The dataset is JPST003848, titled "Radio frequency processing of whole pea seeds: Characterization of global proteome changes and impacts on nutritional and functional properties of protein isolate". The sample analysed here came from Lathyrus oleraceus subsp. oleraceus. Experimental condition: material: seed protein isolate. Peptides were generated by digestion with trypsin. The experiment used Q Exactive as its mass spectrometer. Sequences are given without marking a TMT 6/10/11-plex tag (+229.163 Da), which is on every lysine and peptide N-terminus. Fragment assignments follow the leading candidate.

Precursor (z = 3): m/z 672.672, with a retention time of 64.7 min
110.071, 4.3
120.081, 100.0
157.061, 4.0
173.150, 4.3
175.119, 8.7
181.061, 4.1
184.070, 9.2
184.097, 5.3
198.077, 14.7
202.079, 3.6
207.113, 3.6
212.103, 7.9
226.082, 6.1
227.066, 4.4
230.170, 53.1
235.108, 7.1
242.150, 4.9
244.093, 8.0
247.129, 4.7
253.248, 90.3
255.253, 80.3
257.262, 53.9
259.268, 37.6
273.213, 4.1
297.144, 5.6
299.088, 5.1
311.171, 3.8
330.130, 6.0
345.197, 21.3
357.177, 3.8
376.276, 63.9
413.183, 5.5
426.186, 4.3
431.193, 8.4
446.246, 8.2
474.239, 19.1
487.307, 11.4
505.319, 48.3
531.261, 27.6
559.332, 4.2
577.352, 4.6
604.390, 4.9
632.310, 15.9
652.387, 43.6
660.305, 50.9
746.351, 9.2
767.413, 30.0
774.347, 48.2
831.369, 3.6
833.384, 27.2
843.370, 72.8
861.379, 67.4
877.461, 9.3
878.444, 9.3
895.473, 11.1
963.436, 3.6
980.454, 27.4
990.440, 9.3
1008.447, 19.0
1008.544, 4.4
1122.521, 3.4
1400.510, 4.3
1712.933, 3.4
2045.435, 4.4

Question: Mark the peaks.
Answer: {"376.28": "y1", "505.32": "y2", "652.39": "y3", "767.41": "y4", "895.47": "y5", "345.20": "b1", "474.24": "b2", "531.26": "b3", "660.31": "b4", "774.35": "b5", "861.38": "b6", "1008.45": "b7", "487.31": "y2-H2O", "877.46": "y5-H2O", "878.44": "y5-NH3", "843.37": "b6-H2O", "990.44": "b7-H2O", "446.25": "a2", "632.31": "a4", "746.35": "a5", "833.38": "a6", "980.45": "a7", "207.11": "int SF-CO", "226.08": "int EN-H2O", "235.11": "int SF", "242.15": "int LQ", "244.09": "int EN", "357.18": "int LQD", "120.08": "F immonium", "230.17": "intact tag"}

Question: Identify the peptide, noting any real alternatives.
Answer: DEGENSFLQDFEK - firm

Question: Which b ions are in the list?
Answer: b1, b2, b3, b4, b5, b6 and b7.

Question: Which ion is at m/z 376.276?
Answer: It is y1 at m/z 376.276: the last residue (K), charge 1+.